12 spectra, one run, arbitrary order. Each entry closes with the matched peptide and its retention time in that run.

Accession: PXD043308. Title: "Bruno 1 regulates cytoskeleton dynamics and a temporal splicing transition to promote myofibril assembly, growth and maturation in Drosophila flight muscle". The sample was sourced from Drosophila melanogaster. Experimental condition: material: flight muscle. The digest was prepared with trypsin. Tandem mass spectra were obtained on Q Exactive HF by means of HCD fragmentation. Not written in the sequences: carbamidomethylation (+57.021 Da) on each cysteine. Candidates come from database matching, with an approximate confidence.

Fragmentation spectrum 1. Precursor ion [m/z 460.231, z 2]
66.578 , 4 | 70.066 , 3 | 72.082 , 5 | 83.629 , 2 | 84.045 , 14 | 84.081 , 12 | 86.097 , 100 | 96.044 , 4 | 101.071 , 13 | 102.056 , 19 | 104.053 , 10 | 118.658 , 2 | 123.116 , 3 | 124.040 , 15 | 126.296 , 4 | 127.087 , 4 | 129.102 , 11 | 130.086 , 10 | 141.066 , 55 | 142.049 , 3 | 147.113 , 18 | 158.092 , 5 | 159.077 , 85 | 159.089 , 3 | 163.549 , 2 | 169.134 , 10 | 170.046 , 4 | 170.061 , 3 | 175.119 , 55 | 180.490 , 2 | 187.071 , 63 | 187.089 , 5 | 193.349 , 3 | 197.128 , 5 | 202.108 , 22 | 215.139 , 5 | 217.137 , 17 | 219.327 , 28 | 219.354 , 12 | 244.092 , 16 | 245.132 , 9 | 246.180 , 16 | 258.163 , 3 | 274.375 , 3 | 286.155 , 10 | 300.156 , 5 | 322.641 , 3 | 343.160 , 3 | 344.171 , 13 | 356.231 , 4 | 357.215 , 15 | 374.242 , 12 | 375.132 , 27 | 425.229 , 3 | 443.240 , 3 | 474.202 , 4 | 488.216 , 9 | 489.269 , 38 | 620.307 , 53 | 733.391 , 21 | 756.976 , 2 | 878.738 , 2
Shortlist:
#1 GELMDQVK: high
Peak annotations: 72.082 -> V immonium, 84.045 -> E-H2O immonium, 84.081 -> K-NH3 immonium, 86.097 -> L/I immonium, 101.071 -> Q immonium, 102.056 -> E immonium, 104.053 -> M immonium, 129.102 -> y1-H2O, 130.086 -> y1-NH3, 147.113 -> y1, 159.077 -> a2, 187.071 -> b2, 217.137 -> internal LM-CO, 244.092 -> internal DQ, 245.132 -> internal LM, 246.180 -> y2, 300.156 -> b3, 343.160 -> internal DQV, 356.231 -> y3-H2O, 357.215 -> y3-NH3, 374.242 -> y3, 375.132 -> internal MDQ, 474.202 -> internal MDQV, 488.216 -> internal LMDQ, 489.269 -> y4, 620.307 -> y5, 733.391 -> y6
Recorded at 36.9 min

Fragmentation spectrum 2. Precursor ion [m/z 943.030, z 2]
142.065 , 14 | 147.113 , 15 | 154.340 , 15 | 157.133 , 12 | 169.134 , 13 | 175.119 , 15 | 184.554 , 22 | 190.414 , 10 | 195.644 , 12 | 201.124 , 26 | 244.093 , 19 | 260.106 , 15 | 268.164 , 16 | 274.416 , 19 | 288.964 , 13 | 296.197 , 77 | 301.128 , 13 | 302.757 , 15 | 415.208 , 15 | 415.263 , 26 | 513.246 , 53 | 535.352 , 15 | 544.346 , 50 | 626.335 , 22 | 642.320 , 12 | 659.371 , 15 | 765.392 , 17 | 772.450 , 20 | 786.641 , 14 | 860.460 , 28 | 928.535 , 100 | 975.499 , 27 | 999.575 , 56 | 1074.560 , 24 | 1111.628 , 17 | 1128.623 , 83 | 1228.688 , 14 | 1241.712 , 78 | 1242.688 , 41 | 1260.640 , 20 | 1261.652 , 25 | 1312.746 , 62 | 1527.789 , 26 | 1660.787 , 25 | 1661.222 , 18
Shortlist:
#1 LSIMQAIEAGVLDGNLLK: high
Peak annotations: 147.113 -> y1, 201.124 -> b2, 260.106 -> internal MQ, 296.197 -> b3-H2O, 544.346 -> y5, 626.335 -> b6-H2O, 659.371 -> y6, 772.450 -> y7, 928.535 -> y9, 999.575 -> y10, 1128.623 -> y11, 1241.712 -> y12, 1312.746 -> y13
Recorded at 88.9 min

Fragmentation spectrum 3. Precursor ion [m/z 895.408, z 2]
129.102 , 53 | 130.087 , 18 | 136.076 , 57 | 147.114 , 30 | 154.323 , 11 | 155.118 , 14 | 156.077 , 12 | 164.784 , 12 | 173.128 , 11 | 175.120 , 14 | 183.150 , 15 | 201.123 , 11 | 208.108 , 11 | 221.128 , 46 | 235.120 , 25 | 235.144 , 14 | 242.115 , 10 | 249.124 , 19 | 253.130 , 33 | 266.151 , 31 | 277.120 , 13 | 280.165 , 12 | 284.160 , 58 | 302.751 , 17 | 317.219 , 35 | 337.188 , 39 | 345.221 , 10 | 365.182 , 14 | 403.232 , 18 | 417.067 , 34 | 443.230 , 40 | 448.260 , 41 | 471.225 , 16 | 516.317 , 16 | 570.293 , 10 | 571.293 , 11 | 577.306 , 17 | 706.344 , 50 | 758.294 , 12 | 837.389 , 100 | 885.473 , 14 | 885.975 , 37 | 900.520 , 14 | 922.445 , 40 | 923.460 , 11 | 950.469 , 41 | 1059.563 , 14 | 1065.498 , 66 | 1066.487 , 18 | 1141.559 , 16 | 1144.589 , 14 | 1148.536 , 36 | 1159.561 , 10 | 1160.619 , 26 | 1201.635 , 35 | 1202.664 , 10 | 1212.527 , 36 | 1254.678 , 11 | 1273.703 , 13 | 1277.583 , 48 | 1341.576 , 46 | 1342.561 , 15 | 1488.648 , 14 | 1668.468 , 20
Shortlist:
#1 LSTFEM(+15.99)DIMEEMGIK: high
Peak annotations: 129.102 -> y1-H2O, 130.087 -> y1-NH3, 147.114 -> y1, 173.128 -> a2, 201.123 -> b2, 284.160 -> b3-H2O, 317.219 -> y3, 448.260 -> y4, 577.306 -> y5, 706.344 -> y6, 837.389 -> y7, 950.469 -> y8, 1065.498 -> y9, 1148.536 -> y10-CH4SO, 1212.527 -> y10, 1277.583 -> y11-CH4SO, 1341.576 -> y11, 1342.561 -> b11, 1488.648 -> y12
Recorded at 77.0 min

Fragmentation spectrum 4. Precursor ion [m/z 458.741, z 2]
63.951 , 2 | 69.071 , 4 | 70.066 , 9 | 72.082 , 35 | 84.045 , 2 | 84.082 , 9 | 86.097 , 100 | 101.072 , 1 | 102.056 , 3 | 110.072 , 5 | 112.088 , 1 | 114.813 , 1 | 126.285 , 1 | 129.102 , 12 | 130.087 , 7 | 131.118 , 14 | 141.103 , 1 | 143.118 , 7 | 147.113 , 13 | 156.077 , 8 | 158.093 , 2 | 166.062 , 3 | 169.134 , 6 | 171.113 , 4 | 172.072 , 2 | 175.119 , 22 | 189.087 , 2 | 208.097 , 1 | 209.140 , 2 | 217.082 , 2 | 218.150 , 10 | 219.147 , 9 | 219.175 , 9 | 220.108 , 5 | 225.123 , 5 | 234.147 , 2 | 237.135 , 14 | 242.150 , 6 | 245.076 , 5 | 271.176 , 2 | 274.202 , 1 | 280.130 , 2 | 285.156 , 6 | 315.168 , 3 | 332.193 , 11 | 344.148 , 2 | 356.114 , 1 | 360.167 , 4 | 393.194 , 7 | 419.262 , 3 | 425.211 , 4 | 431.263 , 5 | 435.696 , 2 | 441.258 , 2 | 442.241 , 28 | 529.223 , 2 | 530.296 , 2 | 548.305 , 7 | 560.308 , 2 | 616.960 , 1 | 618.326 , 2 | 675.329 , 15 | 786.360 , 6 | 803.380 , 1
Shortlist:
#1 IQDEVNAK: high
Peak annotations: 72.082 -> V immonium, 84.045 -> E-H2O immonium, 84.082 -> K-NH3 immonium, 86.097 -> L/I immonium, 101.072 -> Q immonium, 102.056 -> E immonium, 129.102 -> y1-H2O, 130.087 -> y1-NH3, 147.113 -> y1, 217.082 -> internal DE-CO, 218.150 -> y2, 225.123 -> b2-NH3, 242.150 -> b2, 245.076 -> internal DE, 285.156 -> internal VNA, 315.168 -> y3-NH3, 332.193 -> y3, 344.148 -> internal DEV, 393.194 -> y7-H2O++, 431.263 -> y4, 560.308 -> y5, 675.329 -> y6, 786.360 -> y7-NH3, 803.380 -> y7
Recorded at 23.5 min

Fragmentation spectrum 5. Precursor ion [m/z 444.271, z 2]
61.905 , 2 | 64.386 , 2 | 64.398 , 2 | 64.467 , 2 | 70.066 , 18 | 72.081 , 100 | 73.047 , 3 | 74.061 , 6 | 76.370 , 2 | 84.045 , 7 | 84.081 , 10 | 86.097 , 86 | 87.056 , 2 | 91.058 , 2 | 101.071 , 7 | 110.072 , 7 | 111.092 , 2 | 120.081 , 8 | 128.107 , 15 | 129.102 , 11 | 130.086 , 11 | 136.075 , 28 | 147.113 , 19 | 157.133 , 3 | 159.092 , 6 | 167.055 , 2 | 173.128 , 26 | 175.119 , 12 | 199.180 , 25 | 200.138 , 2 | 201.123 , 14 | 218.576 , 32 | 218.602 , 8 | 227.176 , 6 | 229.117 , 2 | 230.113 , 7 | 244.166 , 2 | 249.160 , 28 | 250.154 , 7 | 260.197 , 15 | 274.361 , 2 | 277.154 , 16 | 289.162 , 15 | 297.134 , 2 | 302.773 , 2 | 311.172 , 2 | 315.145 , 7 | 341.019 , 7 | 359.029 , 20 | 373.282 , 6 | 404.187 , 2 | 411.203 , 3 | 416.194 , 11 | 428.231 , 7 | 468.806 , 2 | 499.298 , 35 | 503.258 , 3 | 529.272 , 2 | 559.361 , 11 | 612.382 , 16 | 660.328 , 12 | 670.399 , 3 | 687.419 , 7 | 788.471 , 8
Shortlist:
#1 VTQWILK: high
Peak annotations: 72.081 -> V immonium, 74.061 -> T immonium, 84.045 -> Q-NH3 immonium, 84.081 -> K-NH3 immonium, 86.097 -> L/I immonium, 101.071 -> Q immonium, 129.102 -> y1-H2O, 130.086 -> y1-NH3, 147.113 -> y1, 159.092 -> W immonium, 173.128 -> a2, 199.180 -> internal IL-CO, 201.123 -> b2, 227.176 -> internal IL, 230.113 -> internal TQ, 260.197 -> y2, 311.172 -> b3-H2O, 315.145 -> internal QW, 373.282 -> y3, 416.194 -> internal TQW, 428.231 -> internal QWI, 559.361 -> y4, 687.419 -> y5, 788.471 -> y6
Recorded at 47.7 min

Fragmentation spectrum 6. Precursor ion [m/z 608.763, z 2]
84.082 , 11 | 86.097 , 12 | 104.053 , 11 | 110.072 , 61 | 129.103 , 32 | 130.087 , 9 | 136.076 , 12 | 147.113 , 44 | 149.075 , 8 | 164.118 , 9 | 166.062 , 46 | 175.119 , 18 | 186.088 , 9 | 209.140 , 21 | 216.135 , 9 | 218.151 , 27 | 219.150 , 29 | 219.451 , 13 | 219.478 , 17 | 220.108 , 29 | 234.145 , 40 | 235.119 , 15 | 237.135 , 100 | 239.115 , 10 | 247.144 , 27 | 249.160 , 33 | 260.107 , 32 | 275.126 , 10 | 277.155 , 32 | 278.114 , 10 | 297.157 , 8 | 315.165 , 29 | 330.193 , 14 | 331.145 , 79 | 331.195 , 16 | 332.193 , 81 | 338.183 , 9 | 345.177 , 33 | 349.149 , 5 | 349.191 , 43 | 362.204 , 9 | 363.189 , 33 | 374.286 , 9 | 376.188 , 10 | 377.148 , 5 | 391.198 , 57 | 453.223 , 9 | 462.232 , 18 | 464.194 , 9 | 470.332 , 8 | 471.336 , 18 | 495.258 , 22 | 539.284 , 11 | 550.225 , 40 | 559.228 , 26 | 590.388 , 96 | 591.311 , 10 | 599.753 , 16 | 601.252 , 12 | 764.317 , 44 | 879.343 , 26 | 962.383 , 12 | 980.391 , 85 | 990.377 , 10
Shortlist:
#1 VHTDYHCER: high
Peak annotations: 110.072 -> H immonium, 136.076 -> Y immonium, 175.119 -> y1, 209.140 -> a2, 237.135 -> b2, 338.183 -> b3, 464.194 -> y3, 550.225 -> y8-H2O++, 559.228 -> y8++, 599.753 -> p-H2O++, 601.252 -> y4, 764.317 -> y5, 879.343 -> y6, 962.383 -> y7-H2O, 980.391 -> y7
Recorded at 19.6 min

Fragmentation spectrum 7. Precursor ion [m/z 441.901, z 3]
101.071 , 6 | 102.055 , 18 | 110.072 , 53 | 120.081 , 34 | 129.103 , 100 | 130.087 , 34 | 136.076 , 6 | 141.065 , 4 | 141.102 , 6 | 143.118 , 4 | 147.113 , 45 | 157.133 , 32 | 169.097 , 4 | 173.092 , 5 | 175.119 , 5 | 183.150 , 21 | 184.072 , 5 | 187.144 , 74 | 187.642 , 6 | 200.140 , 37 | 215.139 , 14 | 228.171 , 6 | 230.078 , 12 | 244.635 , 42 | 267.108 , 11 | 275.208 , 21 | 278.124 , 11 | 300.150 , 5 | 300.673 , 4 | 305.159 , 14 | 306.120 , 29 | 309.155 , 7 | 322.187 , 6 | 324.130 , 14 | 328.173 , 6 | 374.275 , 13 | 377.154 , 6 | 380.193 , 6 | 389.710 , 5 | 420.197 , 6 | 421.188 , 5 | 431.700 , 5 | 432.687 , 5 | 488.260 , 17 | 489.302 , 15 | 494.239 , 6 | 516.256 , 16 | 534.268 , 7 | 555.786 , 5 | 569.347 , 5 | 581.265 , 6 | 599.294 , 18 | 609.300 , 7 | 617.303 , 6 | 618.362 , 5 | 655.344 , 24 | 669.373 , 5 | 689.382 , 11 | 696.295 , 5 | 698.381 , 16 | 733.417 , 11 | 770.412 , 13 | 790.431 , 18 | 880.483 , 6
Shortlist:
#1 EGHPITAEDVKK: high
Peak annotations: 102.055 -> a1, 110.072 -> H immonium, 129.103 -> y1-H2O, 130.087 -> y1-NH3, 147.113 -> y1, 187.642 -> y3++, 275.208 -> y2, 300.673 -> y5-H2O++, 306.120 -> b3-H2O, 309.155 -> b6-H2O++, 324.130 -> b3, 374.275 -> y3, 489.302 -> y4, 516.256 -> b5-H2O, 534.268 -> b5, 617.303 -> b6-H2O, 689.382 -> y6, 790.431 -> y7
Recorded at 24.4 min

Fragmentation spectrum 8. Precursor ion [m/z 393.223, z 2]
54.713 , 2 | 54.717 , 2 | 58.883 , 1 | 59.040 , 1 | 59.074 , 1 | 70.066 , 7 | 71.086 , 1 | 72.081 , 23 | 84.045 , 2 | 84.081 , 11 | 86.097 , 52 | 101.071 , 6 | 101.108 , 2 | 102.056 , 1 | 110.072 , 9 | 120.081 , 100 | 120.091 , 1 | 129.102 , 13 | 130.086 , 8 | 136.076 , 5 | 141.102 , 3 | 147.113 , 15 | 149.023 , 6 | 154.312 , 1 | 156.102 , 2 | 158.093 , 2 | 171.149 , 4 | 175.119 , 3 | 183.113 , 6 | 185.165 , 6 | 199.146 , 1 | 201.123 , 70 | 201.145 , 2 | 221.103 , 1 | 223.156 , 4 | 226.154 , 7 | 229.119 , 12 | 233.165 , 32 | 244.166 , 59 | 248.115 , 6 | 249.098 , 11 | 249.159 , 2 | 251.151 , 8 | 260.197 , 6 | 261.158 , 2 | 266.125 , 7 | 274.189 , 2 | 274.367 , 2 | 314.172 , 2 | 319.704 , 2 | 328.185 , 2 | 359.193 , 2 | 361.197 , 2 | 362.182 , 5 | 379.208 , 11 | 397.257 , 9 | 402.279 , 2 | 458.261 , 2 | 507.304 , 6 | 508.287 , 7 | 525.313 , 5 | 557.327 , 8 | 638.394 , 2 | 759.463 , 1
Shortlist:
#1 DIVVDPK: high
Peak annotations: 70.066 -> P immonium, 72.081 -> V immonium, 84.081 -> K-NH3 immonium, 86.097 -> L/I immonium, 101.108 -> K immonium, 129.102 -> y1-H2O, 130.086 -> y1-NH3, 147.113 -> y1, 171.149 -> internal VV-CO, 199.146 -> internal VV, 201.123 -> a2, 226.154 -> y2-H2O, 229.119 -> b2, 244.166 -> y2, 314.172 -> internal VVD, 328.185 -> b3, 359.193 -> y3, 458.261 -> y4, 557.327 -> y5
Recorded at 35.8 min

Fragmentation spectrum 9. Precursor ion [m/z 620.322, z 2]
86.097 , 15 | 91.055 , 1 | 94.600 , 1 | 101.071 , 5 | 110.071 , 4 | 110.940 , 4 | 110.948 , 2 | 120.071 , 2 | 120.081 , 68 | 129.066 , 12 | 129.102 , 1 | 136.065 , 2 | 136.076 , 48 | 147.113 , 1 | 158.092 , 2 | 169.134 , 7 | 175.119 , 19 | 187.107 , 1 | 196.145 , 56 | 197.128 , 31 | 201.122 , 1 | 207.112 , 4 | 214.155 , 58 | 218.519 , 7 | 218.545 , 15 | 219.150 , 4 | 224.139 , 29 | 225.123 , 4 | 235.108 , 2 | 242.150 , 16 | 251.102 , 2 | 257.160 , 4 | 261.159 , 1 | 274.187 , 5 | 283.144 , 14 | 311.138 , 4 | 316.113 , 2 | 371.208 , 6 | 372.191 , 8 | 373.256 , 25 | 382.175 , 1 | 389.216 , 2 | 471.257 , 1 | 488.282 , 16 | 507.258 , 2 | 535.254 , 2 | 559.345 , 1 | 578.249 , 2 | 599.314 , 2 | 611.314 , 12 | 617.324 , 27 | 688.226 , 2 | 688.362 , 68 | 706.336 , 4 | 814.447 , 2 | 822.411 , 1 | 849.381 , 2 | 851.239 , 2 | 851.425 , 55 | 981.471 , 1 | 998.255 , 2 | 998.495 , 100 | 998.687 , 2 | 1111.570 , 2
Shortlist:
#1 QIFYAEDVVR: high
Peak annotations: 86.097 -> L/I immonium, 101.071 -> a1, 120.081 -> F immonium, 136.076 -> Y immonium, 158.092 -> y1-NH3, 175.119 -> y1, 207.112 -> internal YA-CO, 214.155 -> a2, 224.139 -> b2-H2O, 225.123 -> b2-NH3, 235.108 -> internal YA, 242.150 -> b2, 257.160 -> y2-NH3, 261.159 -> internal IF, 274.187 -> y2, 283.144 -> internal FY-CO, 311.138 -> internal FY, 316.113 -> internal AED, 371.208 -> b3-H2O, 372.191 -> b3-NH3, 373.256 -> y3, 382.175 -> internal FYA, 389.216 -> b3, 471.257 -> y4-NH3, 488.282 -> y4, 535.254 -> b4-NH3, 599.314 -> y5-H2O, 611.314 -> p-H2O++, 617.324 -> y5, 688.362 -> y6, 849.381 -> b7-H2O, 851.425 -> y7, 981.471 -> y8-NH3, 998.495 -> y8, 1111.570 -> y9
Recorded at 52.0 min

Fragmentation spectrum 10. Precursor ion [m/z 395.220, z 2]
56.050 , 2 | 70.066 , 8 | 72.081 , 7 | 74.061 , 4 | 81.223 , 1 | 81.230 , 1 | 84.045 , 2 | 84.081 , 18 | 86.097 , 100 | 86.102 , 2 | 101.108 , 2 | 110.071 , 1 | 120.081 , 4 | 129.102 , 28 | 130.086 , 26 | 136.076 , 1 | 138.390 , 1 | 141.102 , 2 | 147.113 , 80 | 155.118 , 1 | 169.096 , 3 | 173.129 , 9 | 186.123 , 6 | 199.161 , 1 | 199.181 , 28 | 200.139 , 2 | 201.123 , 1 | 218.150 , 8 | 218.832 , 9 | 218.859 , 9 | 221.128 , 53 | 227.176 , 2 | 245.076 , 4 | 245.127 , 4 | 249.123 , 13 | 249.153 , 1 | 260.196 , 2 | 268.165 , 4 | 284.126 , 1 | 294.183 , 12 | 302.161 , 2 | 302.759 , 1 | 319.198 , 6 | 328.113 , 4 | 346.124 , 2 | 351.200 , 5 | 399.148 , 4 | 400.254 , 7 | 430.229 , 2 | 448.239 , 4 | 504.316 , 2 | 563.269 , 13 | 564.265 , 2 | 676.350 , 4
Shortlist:
#1 LLDETAK: high
Peak annotations: 74.061 -> T immonium, 84.045 -> E-H2O immonium, 84.081 -> K-NH3 immonium, 86.097 -> L/I immonium, 101.108 -> K immonium, 129.102 -> y1-H2O, 130.086 -> y1-NH3, 147.113 -> y1, 199.181 -> a2, 200.139 -> y2-H2O, 201.123 -> y2-NH3, 218.150 -> y2, 227.176 -> b2, 245.076 -> internal DE, 319.198 -> y3, 328.113 -> internal DET-H2O, 346.124 -> internal DET, 430.229 -> y4-H2O, 448.239 -> y4, 563.269 -> y5, 676.350 -> y6
Recorded at 28.5 min

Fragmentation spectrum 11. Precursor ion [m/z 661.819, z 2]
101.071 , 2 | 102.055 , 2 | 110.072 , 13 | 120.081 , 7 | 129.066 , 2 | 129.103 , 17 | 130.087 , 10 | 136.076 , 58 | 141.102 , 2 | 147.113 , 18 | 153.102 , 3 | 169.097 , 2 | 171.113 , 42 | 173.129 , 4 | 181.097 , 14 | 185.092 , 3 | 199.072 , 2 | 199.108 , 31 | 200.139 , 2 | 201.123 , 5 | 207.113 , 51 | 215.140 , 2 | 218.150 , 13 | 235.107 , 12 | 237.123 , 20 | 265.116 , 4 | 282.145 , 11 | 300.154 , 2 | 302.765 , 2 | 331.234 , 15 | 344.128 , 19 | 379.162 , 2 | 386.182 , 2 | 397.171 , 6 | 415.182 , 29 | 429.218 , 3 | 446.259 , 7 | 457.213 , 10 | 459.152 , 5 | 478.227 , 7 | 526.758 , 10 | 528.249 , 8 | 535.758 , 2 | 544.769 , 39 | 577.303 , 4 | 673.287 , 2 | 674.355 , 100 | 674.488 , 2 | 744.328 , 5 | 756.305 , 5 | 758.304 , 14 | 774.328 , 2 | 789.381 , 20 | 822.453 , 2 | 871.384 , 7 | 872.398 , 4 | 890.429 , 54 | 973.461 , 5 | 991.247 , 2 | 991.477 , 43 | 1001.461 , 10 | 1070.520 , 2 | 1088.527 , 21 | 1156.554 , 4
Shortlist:
#1 YAPTTDPMDIAK: high
Peak annotations: 129.103 -> y1-H2O, 130.087 -> y1-NH3, 136.076 -> Y immonium, 141.102 -> internal AP-CO, 147.113 -> y1, 169.097 -> internal AP, 171.113 -> internal PT-CO, 181.097 -> internal PT-H2O, 199.108 -> internal PT, 200.139 -> y2-H2O, 201.123 -> y2-NH3, 207.113 -> a2, 218.150 -> y2, 235.107 -> b2, 282.145 -> internal PTT-H2O, 300.154 -> internal PTT, 331.234 -> y3, 344.128 -> internal DPM, 415.182 -> internal PTTD, 446.259 -> y4, 457.213 -> internal PMDI, 459.152 -> internal DPMD, 528.249 -> internal PMDIA, 535.758 -> y10-H2O++, 544.769 -> y10++, 577.303 -> y5, 674.355 -> y6, 789.381 -> y7, 890.429 -> y8, 973.461 -> y9-H2O, 991.477 -> y9, 1070.520 -> y10-H2O, 1088.527 -> y10
Recorded at 48.3 min

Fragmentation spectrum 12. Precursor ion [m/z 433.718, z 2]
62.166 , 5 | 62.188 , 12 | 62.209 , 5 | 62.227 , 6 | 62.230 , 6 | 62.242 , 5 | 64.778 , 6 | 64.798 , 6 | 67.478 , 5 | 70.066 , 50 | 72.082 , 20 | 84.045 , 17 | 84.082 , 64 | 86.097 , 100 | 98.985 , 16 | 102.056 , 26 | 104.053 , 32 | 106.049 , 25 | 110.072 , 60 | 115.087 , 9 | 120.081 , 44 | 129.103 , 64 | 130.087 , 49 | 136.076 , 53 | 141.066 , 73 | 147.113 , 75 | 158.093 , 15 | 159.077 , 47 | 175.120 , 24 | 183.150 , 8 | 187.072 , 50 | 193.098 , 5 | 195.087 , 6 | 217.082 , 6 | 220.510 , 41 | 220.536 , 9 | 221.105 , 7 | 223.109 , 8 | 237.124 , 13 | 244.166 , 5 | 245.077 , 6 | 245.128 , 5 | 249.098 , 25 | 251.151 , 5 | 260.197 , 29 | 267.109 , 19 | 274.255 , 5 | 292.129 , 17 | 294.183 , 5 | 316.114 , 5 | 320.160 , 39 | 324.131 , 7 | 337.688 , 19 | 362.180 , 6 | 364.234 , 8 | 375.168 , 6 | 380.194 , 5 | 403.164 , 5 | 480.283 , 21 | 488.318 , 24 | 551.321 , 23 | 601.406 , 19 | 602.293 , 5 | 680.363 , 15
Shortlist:
#1 ADEAGYLK: high
Peak annotations: 84.045 -> E-H2O immonium, 84.082 -> K-NH3 immonium, 86.097 -> L/I immonium, 102.056 -> E immonium, 129.103 -> y1-H2O, 130.087 -> y1-NH3, 136.076 -> Y immonium, 147.113 -> y1, 159.077 -> a2, 187.072 -> b2, 260.197 -> y2, 292.129 -> internal AGY, 316.114 -> b3, 480.283 -> y4, 551.321 -> y5, 680.363 -> y6
Recorded at 32.2 min